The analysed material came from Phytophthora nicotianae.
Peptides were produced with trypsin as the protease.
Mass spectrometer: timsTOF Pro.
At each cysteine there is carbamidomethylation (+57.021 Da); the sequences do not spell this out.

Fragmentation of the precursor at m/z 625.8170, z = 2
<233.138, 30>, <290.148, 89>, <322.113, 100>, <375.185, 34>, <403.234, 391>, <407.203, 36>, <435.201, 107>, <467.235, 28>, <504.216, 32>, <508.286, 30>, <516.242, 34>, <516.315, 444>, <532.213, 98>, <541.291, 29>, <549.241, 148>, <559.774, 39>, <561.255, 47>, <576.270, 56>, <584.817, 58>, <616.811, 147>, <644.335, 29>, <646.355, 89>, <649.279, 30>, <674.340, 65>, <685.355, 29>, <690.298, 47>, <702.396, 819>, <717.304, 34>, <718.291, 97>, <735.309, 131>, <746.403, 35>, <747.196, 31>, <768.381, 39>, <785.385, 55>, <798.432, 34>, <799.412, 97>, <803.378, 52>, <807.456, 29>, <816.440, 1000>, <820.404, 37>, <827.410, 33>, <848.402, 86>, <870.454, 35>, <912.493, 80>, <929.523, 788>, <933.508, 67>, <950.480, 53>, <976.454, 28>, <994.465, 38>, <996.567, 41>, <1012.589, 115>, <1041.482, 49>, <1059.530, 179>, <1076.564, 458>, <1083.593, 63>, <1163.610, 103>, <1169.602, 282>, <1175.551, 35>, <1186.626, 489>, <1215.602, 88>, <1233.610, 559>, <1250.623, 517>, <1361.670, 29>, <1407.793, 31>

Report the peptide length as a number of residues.
Its length is 10 residues.

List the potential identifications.
SSM(+15.99)LNWLLDR
Confidence in the match: confident, 99%
Close rivals: none close

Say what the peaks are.
m/z 290.148: y2 +DR
m/z 403.234: y3 +L
m/z 516.315: y4 +L
m/z 702.396: y5 +W
m/z 816.440: y6 +N
m/z 929.523: y7 +L
m/z 1076.564: y8 +M(+15.99)
m/z 1163.610: y9 +S
m/z 322.113: b3 +SSM(+15.99)
m/z 435.201: b4 +L
m/z 549.241: b5 +N
m/z 735.309: b6 +W
m/z 848.402: b7 +L
m/z 798.432: y6-H2O
m/z 799.412: y6-NH3
m/z 912.493: y7-NH3
m/z 1059.530: y8-NH3
m/z 532.213: b5-NH3
m/z 717.304: b6-H2O
m/z 718.291: b6-NH3
m/z 820.404: a7
m/z 616.811: p-H2O 2+
m/z 1250.623: p
m/z 561.255: int(M(+15.99)LNW)

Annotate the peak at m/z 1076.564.
mz=1076.564; ion=y8; description=the last 8 residues (MLNWLLDR), charge 1+

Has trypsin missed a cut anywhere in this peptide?
No, none.

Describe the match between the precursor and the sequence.
Calculated m/z: 625.8135; error: +5.5 ppm.

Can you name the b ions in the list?
b3, b4, b5, b6 and b7.